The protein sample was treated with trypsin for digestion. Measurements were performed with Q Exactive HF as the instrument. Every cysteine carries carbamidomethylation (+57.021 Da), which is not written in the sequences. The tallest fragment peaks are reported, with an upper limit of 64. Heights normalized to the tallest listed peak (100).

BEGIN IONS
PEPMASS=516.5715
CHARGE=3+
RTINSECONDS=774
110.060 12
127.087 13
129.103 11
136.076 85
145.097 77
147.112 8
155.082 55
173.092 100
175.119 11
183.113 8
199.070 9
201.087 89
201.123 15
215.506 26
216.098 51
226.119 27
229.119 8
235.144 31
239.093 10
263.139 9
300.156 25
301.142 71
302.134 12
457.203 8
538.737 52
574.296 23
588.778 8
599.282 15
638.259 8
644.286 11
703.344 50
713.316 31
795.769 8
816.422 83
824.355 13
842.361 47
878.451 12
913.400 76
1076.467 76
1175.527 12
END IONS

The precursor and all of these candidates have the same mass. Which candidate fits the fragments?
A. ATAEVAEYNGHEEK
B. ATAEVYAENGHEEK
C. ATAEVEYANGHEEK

ATAEVYAENGHEEK, choice B. Matched b and y ions stand at 7 for A, 10 for B and 7 for C.

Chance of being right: 0.99
Peak labels: 173.092 = b2, 201.087 = internal-AE, 136.076 = immonium Y, 145.097 = a2, 913.400 = y8, 1076.467 = y9, 155.082 = b2-H2O, 538.737 = y9(2+), 842.361 = y7, 235.144 = internal-VY-CO, 713.316 = y6, 226.119 = b3-H2O, 300.156 = internal-AEV, 201.123 = internal-EV-CO, 599.282 = y5, 824.355 = y7-H2O, 302.134 = internal-TAE, 1175.527 = y10, 644.286 = y11-NH3(2+), 129.103 = y1-H2O, 263.139 = internal-VY, 147.112 = y1, 229.119 = internal-EV, 457.203 = y8(2+)